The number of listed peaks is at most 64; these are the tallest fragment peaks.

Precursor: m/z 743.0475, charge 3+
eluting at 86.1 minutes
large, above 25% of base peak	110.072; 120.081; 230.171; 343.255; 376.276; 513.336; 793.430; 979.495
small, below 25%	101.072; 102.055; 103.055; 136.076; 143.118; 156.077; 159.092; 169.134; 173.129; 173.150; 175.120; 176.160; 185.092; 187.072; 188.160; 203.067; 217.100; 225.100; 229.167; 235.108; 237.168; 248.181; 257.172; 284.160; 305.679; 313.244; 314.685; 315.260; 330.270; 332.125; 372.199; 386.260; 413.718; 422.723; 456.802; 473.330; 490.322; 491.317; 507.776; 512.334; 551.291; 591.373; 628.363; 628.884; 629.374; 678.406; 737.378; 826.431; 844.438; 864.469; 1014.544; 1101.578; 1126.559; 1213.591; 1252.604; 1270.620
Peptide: [+229.1629]-IFTSDADFSGITDDHK[+229.1629]
Reliability: 99%
PTMs: a TMT 6/10/11-plex tag on the N-terminus and a TMT 6/10/11-plex tag on K16; Chemical formula: C93[13C]8H153N21[15N]2O33; Theoretical neutral mass: 2226.1210 Da; Explained intensity: 79%; Observed mass: 2226.121 Da; Order not shown by the fragments: none
Ion assignments: 120.081 [immonium F]; 230.171 [cleaved tag]; 376.276 [y1]; 513.336 [y2]; 979.495 [b7]; 110.072 [immonium H]; 343.255 [b1]; 793.430 [b5]; 844.438 [y5]; 257.172 [y2^2+]; 628.363 [y3]; 1270.620 [b10]; 490.322 [b2]; 422.723 [y5^2+]; 315.260 [a1]; 591.373 [b3]; 864.469 [b6]; 314.685 [y3^2+]; 372.199 [y4^2+]; 1126.559 [b8]; 235.108 [internal FS]; 1014.544 [y7]; 678.406 [b4]; 187.072 [internal DA]; 1213.591 [b9]; 217.100 [internal FS-18]; 1252.604 [b10-18]; 507.776 [y7^2+]; 413.718 [y5-18^2+]; 737.378 [p-17^3+]; 551.291 [y8^2+]; 1101.578 [y8]; 826.431 [y5-18]; 305.679 [y3-18^2+]; 203.067 [internal SD]

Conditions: The sample was sourced from Bos taurus. Enzyme used for proteolysis: trypsin. Measured on Q Exactive.